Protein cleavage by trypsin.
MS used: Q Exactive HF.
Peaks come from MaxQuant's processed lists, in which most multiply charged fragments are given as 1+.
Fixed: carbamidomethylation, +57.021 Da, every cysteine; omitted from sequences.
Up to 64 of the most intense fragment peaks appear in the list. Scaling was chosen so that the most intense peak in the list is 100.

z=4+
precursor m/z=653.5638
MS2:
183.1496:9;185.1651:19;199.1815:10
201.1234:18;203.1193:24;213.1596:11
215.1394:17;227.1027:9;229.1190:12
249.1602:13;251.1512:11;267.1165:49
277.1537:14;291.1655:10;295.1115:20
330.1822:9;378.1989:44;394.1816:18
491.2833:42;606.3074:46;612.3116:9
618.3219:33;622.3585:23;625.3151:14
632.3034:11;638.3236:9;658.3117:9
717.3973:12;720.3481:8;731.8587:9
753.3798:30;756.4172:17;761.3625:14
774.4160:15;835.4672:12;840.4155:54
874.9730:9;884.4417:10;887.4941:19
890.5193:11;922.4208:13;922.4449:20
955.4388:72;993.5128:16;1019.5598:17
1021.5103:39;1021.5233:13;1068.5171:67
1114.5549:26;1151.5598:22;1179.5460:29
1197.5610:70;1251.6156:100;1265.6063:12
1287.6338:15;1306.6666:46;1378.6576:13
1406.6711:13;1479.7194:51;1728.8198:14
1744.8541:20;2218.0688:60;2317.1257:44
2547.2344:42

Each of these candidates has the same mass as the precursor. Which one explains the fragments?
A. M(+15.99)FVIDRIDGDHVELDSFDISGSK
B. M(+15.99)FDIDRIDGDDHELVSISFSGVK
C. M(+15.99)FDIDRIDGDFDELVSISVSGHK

Best fit: A
The matched b and y ions number 14 for A, 2 for B and 2 for C.

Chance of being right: 99%
Identified fragments: 185.17 is int(VI-CO), 201.12 is int(IS), 213.16 is int(VI), 229.12 is int(ID), 267.12 is a2, 291.17 is y3, 295.11 is b2, 330.18 is b3-CH4SO, 378.20 is y4, 394.18 is b3, 491.28 is y5, 606.31 is y6, 658.31 is b11++, 753.38 is y7, 761.36 is b6-NH3, 840.42 is y8, 955.44 is y9, 1068.52 is y10, 1114.55 is b10-CH4SO, 1179.55 is y11-H2O, 1197.56 is y11, 1251.62 is b11-CH4SO, 1479.72 is b13-CH4SO, 2218.07 is y20, 2317.13 is y21